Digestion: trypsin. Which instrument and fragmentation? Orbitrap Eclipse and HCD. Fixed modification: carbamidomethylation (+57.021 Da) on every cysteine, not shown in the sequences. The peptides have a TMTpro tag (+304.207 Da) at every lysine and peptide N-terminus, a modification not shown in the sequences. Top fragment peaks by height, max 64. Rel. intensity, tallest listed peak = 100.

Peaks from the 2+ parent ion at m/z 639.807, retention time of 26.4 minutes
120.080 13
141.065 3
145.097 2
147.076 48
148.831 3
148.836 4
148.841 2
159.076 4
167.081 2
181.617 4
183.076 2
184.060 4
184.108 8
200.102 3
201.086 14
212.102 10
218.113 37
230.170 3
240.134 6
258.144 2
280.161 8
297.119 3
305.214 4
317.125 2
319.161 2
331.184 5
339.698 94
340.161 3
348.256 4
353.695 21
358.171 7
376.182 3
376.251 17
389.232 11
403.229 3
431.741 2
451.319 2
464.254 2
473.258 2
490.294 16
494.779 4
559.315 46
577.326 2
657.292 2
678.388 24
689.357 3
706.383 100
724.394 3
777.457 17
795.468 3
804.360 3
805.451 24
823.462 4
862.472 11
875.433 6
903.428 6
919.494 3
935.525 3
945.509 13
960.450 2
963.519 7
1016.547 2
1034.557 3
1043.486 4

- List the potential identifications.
  1) ANS[Phospho]FVGTAQ (prob. 0.99)

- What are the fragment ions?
  147.08 -> y1 | 218.11 -> y2 | 319.16 -> y3 | 376.18 -> y4 | 376.25 -> b1 | 490.29 -> b2 | 657.29 -> b3 | 804.36 -> b4 | 903.43 -> b5 | 960.45 -> b6 | 200.10 -> y2-H2O | 201.09 -> y2-NH3 | 358.17 -> y4-H2O | 559.32 -> b3-H3PO4 | 706.38 -> b4-H3PO4 | 805.45 -> b5-H3PO4 | 862.47 -> b6-H3PO4 | 963.52 -> b7-H3PO4 | 1043.49 -> b7-H2O | 1034.56 -> b8-H3PO4 | 348.26 -> a1 | 875.43 -> a5 | 141.07 -> GT-H2O internal | 159.08 -> GT internal | 240.13 -> VGT-H2O internal | 258.14 -> VGT internal | 120.08 -> F immonium | 305.21 -> tag ion

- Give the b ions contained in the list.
  b1, b2, b3, b4, b5 and b6.